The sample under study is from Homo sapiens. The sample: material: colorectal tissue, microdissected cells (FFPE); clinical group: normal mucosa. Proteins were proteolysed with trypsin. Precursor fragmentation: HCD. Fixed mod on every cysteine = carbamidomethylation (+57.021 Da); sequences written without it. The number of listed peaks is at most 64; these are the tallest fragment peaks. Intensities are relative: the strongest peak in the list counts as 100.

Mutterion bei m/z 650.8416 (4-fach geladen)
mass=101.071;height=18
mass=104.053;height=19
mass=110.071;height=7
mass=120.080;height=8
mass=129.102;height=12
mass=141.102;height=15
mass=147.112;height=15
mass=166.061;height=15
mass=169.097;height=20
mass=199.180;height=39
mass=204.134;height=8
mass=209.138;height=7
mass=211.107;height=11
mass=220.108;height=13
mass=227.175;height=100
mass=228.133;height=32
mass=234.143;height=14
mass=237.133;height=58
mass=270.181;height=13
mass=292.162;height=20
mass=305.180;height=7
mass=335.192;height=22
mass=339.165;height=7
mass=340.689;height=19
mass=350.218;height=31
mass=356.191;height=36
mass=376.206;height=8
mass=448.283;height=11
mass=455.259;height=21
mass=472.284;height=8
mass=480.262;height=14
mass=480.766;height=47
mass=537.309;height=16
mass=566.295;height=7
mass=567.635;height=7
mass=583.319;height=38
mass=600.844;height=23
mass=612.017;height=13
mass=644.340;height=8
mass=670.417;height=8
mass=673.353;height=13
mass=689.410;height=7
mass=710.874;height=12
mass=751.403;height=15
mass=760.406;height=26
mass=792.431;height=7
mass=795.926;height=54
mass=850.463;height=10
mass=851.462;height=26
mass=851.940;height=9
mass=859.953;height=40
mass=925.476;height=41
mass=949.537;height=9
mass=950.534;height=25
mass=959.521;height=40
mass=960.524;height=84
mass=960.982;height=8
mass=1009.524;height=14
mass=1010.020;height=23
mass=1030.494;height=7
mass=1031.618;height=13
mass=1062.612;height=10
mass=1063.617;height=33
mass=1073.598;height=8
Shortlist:
- VQQVQPAMQAVIRTDMDQIITSK, probability 0.99
Modifications: none; Explained intensity: 38%; Backbone bonds with an ion: 14 of 22; Source protein: Protein Niban 2 (NIBAN2, Q96TA1); Protein's organism: Homo sapiens
Explained peaks: 101.071 is imm Q | 104.053 is imm M | 129.102 is y1-H2O+ | 147.112 is y1+ | 211.107 is b2-NH3+ | 228.133 is b2+ | 234.143 is y2+ | 335.192 is y3+ | 339.165 is b3-NH3+ | 356.191 is b3+ | 455.259 is b4+ | 566.295 is b5-NH3+ | 583.319 is b5+ | 673.353 is y18+++ | 689.410 is y6+ | 710.874 is y12++ | 751.403 is b7+ | 760.406 is y13++ | 795.926 is y14++ | 859.953 is y15++ | 925.476 is y16++ | 960.982 is y17++ | 1009.524 is y18++ | 1010.020 is y18++ isotope